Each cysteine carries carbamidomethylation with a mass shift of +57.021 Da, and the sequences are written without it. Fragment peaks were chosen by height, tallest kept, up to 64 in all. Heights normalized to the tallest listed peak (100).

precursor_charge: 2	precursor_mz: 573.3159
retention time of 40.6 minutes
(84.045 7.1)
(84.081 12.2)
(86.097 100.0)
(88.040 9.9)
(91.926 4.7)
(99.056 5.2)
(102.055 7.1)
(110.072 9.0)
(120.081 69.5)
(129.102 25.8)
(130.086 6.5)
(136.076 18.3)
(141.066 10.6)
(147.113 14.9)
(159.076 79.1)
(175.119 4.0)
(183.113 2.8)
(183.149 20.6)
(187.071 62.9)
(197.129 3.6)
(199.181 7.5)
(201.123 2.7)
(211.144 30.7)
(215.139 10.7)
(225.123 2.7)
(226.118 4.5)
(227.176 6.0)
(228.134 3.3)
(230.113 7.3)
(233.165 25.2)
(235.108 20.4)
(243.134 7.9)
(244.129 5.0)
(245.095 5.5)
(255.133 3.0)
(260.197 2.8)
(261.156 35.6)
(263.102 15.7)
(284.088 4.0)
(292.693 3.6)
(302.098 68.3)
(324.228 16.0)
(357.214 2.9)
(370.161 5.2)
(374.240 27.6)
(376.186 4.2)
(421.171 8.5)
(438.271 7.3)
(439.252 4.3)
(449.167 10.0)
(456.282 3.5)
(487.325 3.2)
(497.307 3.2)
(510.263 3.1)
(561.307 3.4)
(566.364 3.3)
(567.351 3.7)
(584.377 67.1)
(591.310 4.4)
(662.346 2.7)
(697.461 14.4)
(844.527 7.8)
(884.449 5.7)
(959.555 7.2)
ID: DADFLPIINK
Assignment confidence: secure, 99%
Elemental formula: C53H84N12O16 | Calculated monoisotopic mass: 1144.6128 Da | Error: +3.9 ppm | Bonds covered: 8 of 9 | Source protein: TIGR00288 family NYN domain-containing protein (DNK57_00120, A0A842YIH6) | Position in protein: 116-125 | Measured neutral mass: 1144.617 Da
Matched peaks: 86.097 is immonium L/I; 159.076 is a_2; 120.081 is immonium F; 302.098 is b_3; 584.377 is y_5; 187.071 is b_2; 261.156 is y_2; 211.144 is internal LP; 374.240 is y_3; 129.102 is y_1-H2O; 183.149 is internal LP-CO; 235.108 is internal DF-CO; 324.228 is internal LPI; 263.102 is internal DF; 147.113 is y_1; 697.461 is y_6; 84.081 is immonium K-NH3; 449.167 is b_4; 88.040 is a_1; 421.171 is a_4; 844.527 is y_7; 199.181 is internal II-CO; 438.271 is internal PIIN; 959.555 is y_8; 130.086 is y_1-NH3; 227.176 is internal II; 244.129 is y_2-NH3; 376.186 is internal DFL; 284.088 is b_3-H2O; 567.351 is y_5-NH3; 292.693 is y_5++; 228.134 is internal IN; 487.325 is y_4; 357.214 is y_3-NH3

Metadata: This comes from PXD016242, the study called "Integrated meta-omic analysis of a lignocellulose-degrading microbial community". The sample: organism: SEM1b microbial consortium (Ruminiclostridium thermocellum, Coprothermobacter proteolyticus, Methanothermobacter thermautotrophicus and others); material: cells from culture; medium: spruce cellulose medium; time: 13 h. Protease for the digest: trypsin. How were the spectra acquired? On Q Exactive, using HCD.